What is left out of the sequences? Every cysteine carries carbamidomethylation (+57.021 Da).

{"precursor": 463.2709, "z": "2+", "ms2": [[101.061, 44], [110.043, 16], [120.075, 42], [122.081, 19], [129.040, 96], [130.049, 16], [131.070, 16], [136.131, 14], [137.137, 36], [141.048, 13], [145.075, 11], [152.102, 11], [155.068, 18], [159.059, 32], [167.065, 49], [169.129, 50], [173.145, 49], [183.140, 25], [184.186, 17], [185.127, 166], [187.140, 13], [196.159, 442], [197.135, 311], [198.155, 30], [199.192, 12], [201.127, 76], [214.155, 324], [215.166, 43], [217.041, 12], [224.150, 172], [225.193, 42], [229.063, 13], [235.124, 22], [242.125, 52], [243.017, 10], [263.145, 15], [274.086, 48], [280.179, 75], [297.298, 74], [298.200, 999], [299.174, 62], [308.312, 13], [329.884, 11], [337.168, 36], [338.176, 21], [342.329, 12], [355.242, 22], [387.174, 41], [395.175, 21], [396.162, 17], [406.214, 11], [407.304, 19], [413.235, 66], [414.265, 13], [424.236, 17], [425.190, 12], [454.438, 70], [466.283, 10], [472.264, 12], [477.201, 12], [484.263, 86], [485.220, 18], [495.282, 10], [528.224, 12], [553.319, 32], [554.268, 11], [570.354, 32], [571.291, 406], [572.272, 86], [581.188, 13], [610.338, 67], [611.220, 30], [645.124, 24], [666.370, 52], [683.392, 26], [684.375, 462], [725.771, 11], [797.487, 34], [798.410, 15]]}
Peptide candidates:
1) QILSADLR[Label:13C(6)15N(4)] (0.99)
PTMs: a heavy SILAC label on R8; Molecular formula: C33[13C]6H70N8[15N]4O13; Calculated mass: 924.5268 Da; Error: +0.5 ppm; Source protein: Puromycin-sensitive aminopeptidase (NPEPPS, P55786); Residues: 737-744; Measured neutral mass: 924.527 Da; Stretches of unproven order: none
Peak identities: 185.127 y1 | 298.200 y2 | 413.235 y3 | 484.263 y4 | 571.291 y5 | 684.375 y6 | 797.487 y7 | 355.242 b3 | 466.283 y4-H2O | 554.268 y5-NH3 | 666.370 y6-H2O | 424.236 b4-H2O | 495.282 b5-H2O | 610.338 b6-H2O | 214.155 a2

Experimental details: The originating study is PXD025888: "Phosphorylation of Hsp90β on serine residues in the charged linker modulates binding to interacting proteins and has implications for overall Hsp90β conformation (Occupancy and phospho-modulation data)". In terms of species, the sample is from Homo sapiens. Mass spectrometer: Orbitrap Fusion.